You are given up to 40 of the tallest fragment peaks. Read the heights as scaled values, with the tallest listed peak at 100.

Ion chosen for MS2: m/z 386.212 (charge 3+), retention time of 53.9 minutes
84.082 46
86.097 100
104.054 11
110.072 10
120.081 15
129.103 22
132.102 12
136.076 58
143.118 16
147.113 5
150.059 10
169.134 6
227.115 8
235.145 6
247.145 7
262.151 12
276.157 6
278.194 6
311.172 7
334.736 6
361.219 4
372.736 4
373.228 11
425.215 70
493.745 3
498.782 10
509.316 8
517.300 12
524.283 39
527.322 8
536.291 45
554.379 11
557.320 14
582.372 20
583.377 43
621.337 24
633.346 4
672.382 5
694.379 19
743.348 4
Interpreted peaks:
m/z 425.215: y3
m/z 524.283: y4
m/z 621.337: y5
m/z 311.172: y5(2+)
m/z 373.228: b3
m/z 536.291: b4
m/z 633.346: b5
m/z 84.082: immonium K-NH3
m/z 86.097: immonium L/I
m/z 104.054: immonium M
m/z 136.076: immonium Y
Possible peptides: {"KLMYPVSRY": "high, 99%"}
Modified residues: none; Monoisotopic mass: 1155.6111 Da; Bonds covered: 4 of 8; Source protein: Phosphatidylinositol 3-kinase regulatory subunit gamma (PIK3R3, Q92569); Taxon: Homo sapiens; Measured neutral mass: 1155.614 Da; Order taken from the database: K1-M3, S7-Y9

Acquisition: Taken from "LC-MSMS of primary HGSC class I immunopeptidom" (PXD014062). Organism of origin: Homo sapiens. Sample conditions: material: ovarian tumor tissue; clinical group: high-grade serous ovarian carcinoma; extract: MHC class I immunoprecipitated peptides (W6/32). Peptides analyzed as is, no protease digest. The instrument was Q Exactive HF.